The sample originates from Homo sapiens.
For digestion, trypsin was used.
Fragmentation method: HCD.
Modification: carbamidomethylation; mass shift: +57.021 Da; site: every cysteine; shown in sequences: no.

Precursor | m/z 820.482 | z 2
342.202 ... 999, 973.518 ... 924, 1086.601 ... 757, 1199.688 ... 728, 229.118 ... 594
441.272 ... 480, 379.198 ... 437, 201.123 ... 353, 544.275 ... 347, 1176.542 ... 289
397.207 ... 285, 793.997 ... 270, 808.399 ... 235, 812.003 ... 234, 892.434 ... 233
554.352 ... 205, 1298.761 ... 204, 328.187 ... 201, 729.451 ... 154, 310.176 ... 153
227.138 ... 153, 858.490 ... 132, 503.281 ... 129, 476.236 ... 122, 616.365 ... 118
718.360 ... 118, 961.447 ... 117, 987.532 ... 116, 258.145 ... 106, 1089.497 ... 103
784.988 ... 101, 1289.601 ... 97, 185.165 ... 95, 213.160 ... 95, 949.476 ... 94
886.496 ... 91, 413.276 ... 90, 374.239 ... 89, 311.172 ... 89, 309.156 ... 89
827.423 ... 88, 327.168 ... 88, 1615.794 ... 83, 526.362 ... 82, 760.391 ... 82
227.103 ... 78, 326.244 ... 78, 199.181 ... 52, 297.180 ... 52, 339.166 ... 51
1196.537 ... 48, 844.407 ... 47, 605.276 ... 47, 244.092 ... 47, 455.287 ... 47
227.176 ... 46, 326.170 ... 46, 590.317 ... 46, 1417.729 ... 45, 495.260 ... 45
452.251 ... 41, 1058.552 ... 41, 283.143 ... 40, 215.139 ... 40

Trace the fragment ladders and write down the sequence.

With a charge of 2+, the precursor at m/z 820.482 amounts to 1638.949 Da as a neutral molecule.

y fragments, read from the C-terminus, starting with one water and one proton (19.018):
y 374.239: +355.221 = a gap, left open
y 503.281: +129.042 = E
y 616.365: +113.084 = L/I
y 729.451: +113.086 = L/I
y 858.490: +129.039 = E
y 973.518: +115.028 = a gap consistent with D
y 1086.601: +113.083 = L/I
y 1199.688: +113.087 = L/I
y 1298.761: +99.073 = V
Mass difference, last y ion to MH+: 341.20 = a gap, left open

b series, N-terminal end first, starting from the mass of a proton (1.007):
b2 229.118: +228.111 = maybe D + L/I, or E + V, or M + P; order not shown
b3 342.202: +113.084 = L/I
b4 441.272: +99.070 = V
b5 554.352: +113.080 = L/I

What the steps support is <gap 228.111>LVLL<gap 115.028>ELLE<gap 355.221>; they leave the rest open. I and L are not distinguished.

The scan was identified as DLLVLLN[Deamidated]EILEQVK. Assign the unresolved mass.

The gap of 228.111 is DL, calculated 228.111.
The gap of 115.028 is N[Deamidated], calculated 115.027.
The gap of 355.221 is QVK, calculated 355.222.
Whole peptide: calculated 1638.944 Da, measured 1638.949.

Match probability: 0.99
Peak identities: 374.239 [y3+] | 503.281 [y4+] | 616.365 [y5+] | 729.451 [y6+] | 858.490 [y7+] | 973.518 [y8+] | 1086.601 [y9+] | 1199.688 [y10+] | 1298.761 [y11+] | 229.118 [b2+] | 342.202 [b3+] | 441.272 [b4+] | 554.352 [b5+] | 201.123 [a2+] | 413.276 [a4+] | 526.362 [a5+] | 185.165 [int. LV-CO] | 199.181 [int. LL-CO] | 213.160 [int. LV] | 227.176 [int. LL] | 326.244 [int. LLV]